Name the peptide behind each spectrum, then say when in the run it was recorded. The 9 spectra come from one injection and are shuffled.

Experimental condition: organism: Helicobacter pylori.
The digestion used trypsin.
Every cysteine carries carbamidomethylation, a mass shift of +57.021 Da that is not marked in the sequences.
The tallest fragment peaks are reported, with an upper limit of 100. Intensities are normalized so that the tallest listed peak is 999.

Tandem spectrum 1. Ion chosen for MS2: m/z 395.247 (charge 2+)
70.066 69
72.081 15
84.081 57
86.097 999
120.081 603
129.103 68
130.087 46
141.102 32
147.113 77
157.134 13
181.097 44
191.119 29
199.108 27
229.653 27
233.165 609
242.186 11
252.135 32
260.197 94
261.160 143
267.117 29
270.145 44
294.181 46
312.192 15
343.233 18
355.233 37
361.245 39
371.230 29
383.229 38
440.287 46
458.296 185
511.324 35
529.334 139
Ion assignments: 86.097 = imm. L/I, 233.165 = a(2), 120.081 = imm. F, 458.296 = y(4), 261.160 = b(2), 529.334 = y(5), 260.197 = y(2), 147.113 = y(1), 70.066 = imm. P, 129.103 = y(1)-H2O, 84.081 = imm. K-NH3, 440.287 = y(4)-H2O, 130.087 = y(1)-NH3, 294.181 = internal PTL-H2O, 270.145 = internal APT, 181.097 = internal PT-H2O, 361.245 = y(3), 383.229 = internal APTL, 511.324 = y(5)-H2O, 252.135 = internal APT-H2O, 199.108 = internal PT, 229.653 = y(4)^2+, 343.233 = y(3)-H2O, 312.192 = internal PTL, 242.186 = y(2)-H2O
Assignment: LFAPTLK
How sure: fairly confident, 90%
Other contenders: LFAPTIK (doubtful, 5%)
RT (min): 85.7

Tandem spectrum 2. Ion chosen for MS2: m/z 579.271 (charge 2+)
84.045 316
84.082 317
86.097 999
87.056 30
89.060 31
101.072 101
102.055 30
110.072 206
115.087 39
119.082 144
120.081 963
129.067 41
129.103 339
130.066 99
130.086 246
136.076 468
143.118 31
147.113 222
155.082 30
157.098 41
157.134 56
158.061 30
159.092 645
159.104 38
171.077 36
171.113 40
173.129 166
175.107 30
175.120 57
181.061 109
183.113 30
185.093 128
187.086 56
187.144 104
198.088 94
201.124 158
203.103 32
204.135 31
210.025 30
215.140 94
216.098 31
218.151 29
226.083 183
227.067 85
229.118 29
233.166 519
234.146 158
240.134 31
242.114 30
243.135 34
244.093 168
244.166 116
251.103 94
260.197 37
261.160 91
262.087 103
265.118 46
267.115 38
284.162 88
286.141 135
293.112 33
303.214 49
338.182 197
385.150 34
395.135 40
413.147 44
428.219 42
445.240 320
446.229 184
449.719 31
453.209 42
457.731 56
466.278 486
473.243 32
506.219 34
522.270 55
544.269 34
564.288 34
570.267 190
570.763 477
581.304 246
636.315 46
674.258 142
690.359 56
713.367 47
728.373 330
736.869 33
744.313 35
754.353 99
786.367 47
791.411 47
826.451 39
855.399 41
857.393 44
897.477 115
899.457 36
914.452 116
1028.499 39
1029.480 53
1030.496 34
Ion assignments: 120.081 = imm. F, 159.092 = imm. W, 466.278 = y(3), 570.763 = precursor-NH3^2+, 136.076 = imm. Y, 129.103 = y(1)-H2O, 728.373 = y(5), 84.082 = imm. K-NH3, 84.045 = imm. Q-NH3, 581.304 = y(4), 130.086 = y(1)-NH3, 147.113 = y(1), 570.267 = precursor-H2O^2+, 226.083 = b(2)-H2O, 244.093 = b(2), 674.258 = b(5)-H2O, 914.452 = y(6), 101.072 = a(1), 227.067 = b(2)-NH3, 457.731 = y(6)^2+, 1029.480 = y(7), 303.214 = y(2), 413.147 = b(3)-NH3, 506.219 = b(7)^2+, 216.098 = a(2)
Assignment: QDWFDYRK
How sure: confident, 99%
RT (min): 110.8

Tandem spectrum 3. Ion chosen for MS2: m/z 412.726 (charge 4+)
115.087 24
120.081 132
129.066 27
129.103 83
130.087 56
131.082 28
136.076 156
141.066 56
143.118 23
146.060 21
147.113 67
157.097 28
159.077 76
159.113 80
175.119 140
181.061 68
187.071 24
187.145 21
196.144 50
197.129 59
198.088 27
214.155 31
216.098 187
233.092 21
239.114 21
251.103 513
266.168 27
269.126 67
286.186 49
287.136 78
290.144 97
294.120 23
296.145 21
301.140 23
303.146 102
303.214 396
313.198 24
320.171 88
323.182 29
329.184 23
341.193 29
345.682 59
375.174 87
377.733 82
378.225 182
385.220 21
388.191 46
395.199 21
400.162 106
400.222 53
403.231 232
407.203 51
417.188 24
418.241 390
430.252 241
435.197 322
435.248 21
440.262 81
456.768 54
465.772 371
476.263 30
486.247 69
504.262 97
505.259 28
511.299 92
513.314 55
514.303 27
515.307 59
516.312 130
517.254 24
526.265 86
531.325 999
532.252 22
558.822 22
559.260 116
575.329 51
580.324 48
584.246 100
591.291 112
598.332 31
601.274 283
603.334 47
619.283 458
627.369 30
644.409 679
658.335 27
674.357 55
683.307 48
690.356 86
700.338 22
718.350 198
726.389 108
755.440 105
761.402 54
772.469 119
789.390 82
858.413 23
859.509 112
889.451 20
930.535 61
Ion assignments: 531.325 = y(4), 644.409 = y(5), 251.103 = a(2), 619.283 = b(5), 303.214 = y(2), 418.241 = y(3), 465.772 = y(8)^2+, 435.197 = b(3), 601.274 = b(5)-H2O, 430.252 = y(7)^2+, 718.350 = b(6), 216.098 = internal SQ, 378.225 = y(6)-NH3^2+, 136.076 = imm. Y, 772.469 = y(6), 591.291 = a(5), 755.440 = y(6)-NH3, 320.171 = internal YR, 690.356 = a(6), 129.103 = y(1)-H2O, 789.390 = b(7), 377.733 = y(6)-H2O^2+, 440.262 = internal RPSV, 287.136 = internal ASQ, 159.077 = internal AS, 147.113 = y(1), 269.126 = internal ASQ-H2O, 930.535 = y(8), 515.307 = y(9)^2+, 141.066 = internal AS-H2O, 130.087 = y(1)-NH3, 513.314 = y(4)-H2O, 456.768 = y(8)-H2O^2+, 400.222 = internal ASQI, 407.203 = a(3), 286.186 = y(2)-NH3, 323.182 = internal RPS-H2O, 341.193 = internal RPS, 131.082 = internal AS-CO, 514.303 = y(4)-NH3, 198.088 = internal SQ-H2O, 266.168 = y(4)^2+, 417.188 = b(3)-H2O, 301.140 = b(5)-H2O^2+, 329.184 = internal SQI, 858.413 = b(8)-H2O, 700.338 = b(6)-H2O, 532.252 = b(4), 558.822 = y(10)^2+, 395.199 = b(7)^2+, 385.220 = internal LDR
Assignment: DYRPSVASQILDRK
How sure: confident, 99%
RT (min): 107.3

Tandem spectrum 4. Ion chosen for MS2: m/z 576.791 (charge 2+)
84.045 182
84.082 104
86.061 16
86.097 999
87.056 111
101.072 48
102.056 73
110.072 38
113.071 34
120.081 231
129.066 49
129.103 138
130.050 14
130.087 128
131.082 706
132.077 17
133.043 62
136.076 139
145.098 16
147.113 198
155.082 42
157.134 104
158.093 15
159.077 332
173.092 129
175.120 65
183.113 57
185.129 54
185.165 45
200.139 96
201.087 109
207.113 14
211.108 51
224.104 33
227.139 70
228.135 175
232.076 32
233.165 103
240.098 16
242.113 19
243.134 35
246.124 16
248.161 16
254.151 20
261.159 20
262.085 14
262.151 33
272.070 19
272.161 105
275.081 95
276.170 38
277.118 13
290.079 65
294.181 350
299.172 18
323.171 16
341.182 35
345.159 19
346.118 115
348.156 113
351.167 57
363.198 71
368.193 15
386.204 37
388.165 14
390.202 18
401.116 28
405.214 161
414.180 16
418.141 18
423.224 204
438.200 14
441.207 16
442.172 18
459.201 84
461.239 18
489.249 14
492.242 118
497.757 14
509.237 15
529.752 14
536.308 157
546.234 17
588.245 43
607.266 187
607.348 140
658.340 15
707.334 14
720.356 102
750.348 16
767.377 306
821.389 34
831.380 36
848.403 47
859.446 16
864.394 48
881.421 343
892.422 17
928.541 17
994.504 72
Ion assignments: 86.097 = imm. L/I, 131.082 = a(2), 294.181 = y(2), 881.421 = y(7), 159.077 = b(2), 767.377 = y(6), 120.081 = imm. F, 423.224 = y(3), 147.113 = y(1), 84.045 = imm. E-H2O, 228.135 = internal LN, 405.214 = y(3)-H2O, 536.308 = y(4), 607.348 = y(5), 129.103 = y(1)-H2O, 130.087 = y(1)-NH3, 346.118 = internal NCA, 87.056 = imm. N, 272.161 = b(3), 157.134 = internal AL-CO, 84.082 = imm. K-NH3, 200.139 = internal LN-CO, 275.081 = internal NC, 459.201 = internal ALNC, 102.056 = imm. E, 994.504 = y(8), 133.043 = imm. C(cam), 185.129 = internal AL, 864.394 = y(7)-NH3, 276.170 = y(2)-H2O, 386.204 = b(4), 243.134 = internal IE, 232.076 = internal CA, 254.151 = b(3)-H2O, 345.159 = internal CAI, 461.239 = internal AIEF, 299.172 = internal ALN, 390.202 = internal IEF, 546.234 = b(5), 750.348 = y(6)-NH3, 368.193 = b(4)-H2O, 388.165 = internal LNC, 497.757 = y(8)^2+, 277.118 = internal EF
Assignment: SALNCAIEFK
How sure: confident, 99%
RT (min): 116.7

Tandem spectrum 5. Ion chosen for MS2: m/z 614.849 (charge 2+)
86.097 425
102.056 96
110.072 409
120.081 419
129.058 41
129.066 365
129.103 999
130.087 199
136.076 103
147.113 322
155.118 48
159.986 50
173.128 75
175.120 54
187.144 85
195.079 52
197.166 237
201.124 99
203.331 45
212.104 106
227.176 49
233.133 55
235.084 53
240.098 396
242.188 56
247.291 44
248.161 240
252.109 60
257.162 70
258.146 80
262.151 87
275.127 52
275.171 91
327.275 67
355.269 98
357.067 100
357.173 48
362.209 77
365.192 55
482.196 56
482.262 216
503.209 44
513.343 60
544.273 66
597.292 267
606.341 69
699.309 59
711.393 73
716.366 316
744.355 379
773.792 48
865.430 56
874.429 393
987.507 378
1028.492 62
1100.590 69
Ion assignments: 86.097 = imm. L/I, 874.429 = y(8), 987.507 = y(9), 716.366 = y(6), 355.269 = b(3), 102.056 = imm. E, 262.151 = y(2), 1100.590 = y(10), 606.341 = precursor-NH3^2+, 327.275 = a(3), 513.343 = b(5), 242.188 = b(2), 175.120 = y(1)
Assignment: KLIGTPLDESR
How sure: confident, 99%
RT (min): 52.1

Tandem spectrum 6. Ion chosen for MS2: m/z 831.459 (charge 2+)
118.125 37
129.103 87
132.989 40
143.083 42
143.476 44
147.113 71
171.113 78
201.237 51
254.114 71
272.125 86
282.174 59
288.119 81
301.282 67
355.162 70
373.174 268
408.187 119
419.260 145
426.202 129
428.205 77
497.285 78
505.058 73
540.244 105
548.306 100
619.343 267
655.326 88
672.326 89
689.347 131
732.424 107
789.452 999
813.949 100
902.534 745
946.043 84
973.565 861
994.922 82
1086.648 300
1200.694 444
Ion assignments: 789.452 = y(8), 973.565 = y(10), 902.534 = y(9), 1200.694 = y(12), 1086.648 = y(11), 373.174 = b(4)-H2O, 619.343 = y(6), 419.260 = y(4), 689.347 = b(7), 732.424 = y(7), 548.306 = y(5), 672.326 = b(7)-NH3, 129.103 = y(1)-H2O, 272.125 = b(3)-H2O, 288.119 = internal AES, 171.113 = internal IG, 147.113 = y(1)
Assignment: STTTANLAIGLAESGKK
How sure: confident, 99%
RT (min): 112.1

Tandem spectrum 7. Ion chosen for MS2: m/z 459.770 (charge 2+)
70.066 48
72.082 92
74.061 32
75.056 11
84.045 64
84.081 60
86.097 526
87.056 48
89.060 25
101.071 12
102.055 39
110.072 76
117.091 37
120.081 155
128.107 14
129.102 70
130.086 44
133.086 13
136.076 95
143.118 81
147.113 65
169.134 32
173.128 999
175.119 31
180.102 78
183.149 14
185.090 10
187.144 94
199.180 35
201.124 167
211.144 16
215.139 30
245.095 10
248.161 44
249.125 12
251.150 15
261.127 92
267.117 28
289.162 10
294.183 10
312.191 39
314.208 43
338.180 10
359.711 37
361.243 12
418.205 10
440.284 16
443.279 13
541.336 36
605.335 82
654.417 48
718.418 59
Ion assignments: 173.128 = a(2), 86.097 = imm. L/I, 201.124 = b(2), 187.144 = internal LT-CO, 261.127 = internal LM[Oxidation], 605.335 = y(5), 129.102 = y(1)-H2O, 147.113 = y(1), 84.081 = imm. K-NH3, 718.418 = y(6), 70.066 = imm. P, 654.417 = y(6)-CH4SO, 248.161 = y(2), 130.086 = y(1)-NH3, 314.208 = b(3), 312.191 = internal PLT, 359.711 = y(6)^2+, 541.336 = y(5)-CH4SO, 74.061 = imm. T, 215.139 = internal LT, 440.284 = y(4)-H2O, 211.144 = internal PL, 183.149 = internal PL-CO, 361.243 = y(3), 294.183 = internal PLT-H2O, 245.095 = internal M[Oxidation]P
Assignment: SLLM[Oxidation]PLTK
How sure: confident, 99%
RT (min): 104.6

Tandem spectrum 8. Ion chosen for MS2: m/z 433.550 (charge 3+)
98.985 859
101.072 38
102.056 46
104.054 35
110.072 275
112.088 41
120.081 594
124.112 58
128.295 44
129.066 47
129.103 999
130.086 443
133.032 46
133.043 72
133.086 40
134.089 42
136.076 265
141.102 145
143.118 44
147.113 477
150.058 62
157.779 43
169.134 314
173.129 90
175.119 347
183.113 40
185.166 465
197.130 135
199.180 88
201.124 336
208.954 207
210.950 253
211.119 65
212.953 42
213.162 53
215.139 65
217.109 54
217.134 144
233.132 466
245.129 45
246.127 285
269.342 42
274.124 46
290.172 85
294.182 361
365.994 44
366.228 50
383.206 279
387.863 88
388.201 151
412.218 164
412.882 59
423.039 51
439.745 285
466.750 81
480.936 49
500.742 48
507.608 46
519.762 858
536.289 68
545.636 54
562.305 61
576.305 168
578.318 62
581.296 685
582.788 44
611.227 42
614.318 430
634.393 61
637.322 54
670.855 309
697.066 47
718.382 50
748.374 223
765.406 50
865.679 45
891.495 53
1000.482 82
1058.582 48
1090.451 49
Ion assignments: 519.762 = y(8)^2+, 120.081 = imm. F, 233.132 = a(2), 175.119 = y(1), 439.745 = y(7)^2+, 383.206 = y(6)^2+, 748.374 = y(6)-NH3, 576.305 = y(9)^2+, 412.218 = precursor-CH4SO^3+, 197.130 = b(2)-CH4SO, 290.172 = y(4)^2+, 133.043 = imm. C(cam), 562.305 = y(4)-NH3, 765.406 = y(6), 102.056 = imm. E, 112.088 = imm. R-NH3, 104.054 = imm. M
Assignment: M[Oxidation]ICLGETFRR
How sure: confident, 99%
RT (min): 85.2

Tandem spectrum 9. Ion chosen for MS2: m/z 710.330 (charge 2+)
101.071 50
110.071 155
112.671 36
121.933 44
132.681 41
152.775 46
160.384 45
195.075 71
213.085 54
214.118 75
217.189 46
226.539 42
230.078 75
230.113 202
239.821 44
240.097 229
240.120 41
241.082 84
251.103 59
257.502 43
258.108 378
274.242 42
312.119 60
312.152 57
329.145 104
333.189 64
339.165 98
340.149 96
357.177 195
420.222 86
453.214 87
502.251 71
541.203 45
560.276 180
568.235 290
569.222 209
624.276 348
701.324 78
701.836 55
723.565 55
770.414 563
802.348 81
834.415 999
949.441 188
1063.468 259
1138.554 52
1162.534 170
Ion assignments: 834.415 = y(8), 770.414 = y(8)-CH4SO, 258.108 = b(2), 624.276 = y(6), 568.235 = b(5)-H2O, 240.097 = b(2)-H2O, 569.222 = b(5)-NH3, 230.113 = a(2), 357.177 = b(3), 949.441 = y(9), 560.276 = y(6)-CH4SO, 329.145 = internal VND, 339.165 = b(3)-H2O, 340.149 = b(3)-NH3, 453.214 = b(4)-H2O, 420.222 = y(4), 241.082 = b(2)-NH3, 701.324 = precursor-H2O^2+, 230.078 = internal ND, 214.118 = internal VN, 333.189 = y(3), 213.085 = internal DP, 101.071 = a(1)
Assignment: QEVNDPLGM[Oxidation]SGTR
How sure: confident, 99%
RT (min): 29.7